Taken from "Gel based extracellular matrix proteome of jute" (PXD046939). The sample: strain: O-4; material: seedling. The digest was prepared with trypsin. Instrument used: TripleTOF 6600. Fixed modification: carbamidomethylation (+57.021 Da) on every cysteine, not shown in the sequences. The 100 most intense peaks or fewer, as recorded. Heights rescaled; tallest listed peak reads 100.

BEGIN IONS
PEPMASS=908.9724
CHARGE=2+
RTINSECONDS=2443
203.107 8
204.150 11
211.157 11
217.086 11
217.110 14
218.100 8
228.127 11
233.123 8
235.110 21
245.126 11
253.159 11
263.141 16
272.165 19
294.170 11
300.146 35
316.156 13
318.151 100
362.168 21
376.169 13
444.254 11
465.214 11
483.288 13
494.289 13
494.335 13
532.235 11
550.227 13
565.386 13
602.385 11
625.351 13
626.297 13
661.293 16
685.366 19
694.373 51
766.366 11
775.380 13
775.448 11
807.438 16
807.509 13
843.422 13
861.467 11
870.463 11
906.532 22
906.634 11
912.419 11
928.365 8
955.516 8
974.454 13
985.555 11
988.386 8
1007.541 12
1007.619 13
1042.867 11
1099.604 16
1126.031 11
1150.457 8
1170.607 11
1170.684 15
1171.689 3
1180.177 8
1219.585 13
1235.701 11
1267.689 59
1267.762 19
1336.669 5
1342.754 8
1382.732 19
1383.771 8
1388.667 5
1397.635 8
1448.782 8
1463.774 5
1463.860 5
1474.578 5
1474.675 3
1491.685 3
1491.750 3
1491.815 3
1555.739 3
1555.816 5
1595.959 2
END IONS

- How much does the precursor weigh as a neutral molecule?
  Multiplying (m/z − 1.00728) by 2 gives a neutral mass of 1815.930 Da.

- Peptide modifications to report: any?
  Nope.

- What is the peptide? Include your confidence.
  FSTVDPYTVLEASIFK (confidence 99%)

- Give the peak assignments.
  235.110 → b2
294.170 → y2
318.151 → b3-H2O
362.168 → internal-PYT
494.289 → y4
532.235 → b5-H2O
550.227 → b5
625.351 → y11-H2O^2+
694.373 → y6
807.438 → y7
906.532 → y8
1007.541 → y9
1170.607 → y10
1267.689 → y11
1382.732 → y12
1463.774 → y13-H2O

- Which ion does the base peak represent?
  At m/z 318.151: b3-H2O, corresponding to the first 3 residues (FST), charge 1+ after loss of water.

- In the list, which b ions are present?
  b2 and b5.

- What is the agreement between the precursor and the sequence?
  The calculated m/z is 908.9720, so the error is +0.4 ppm.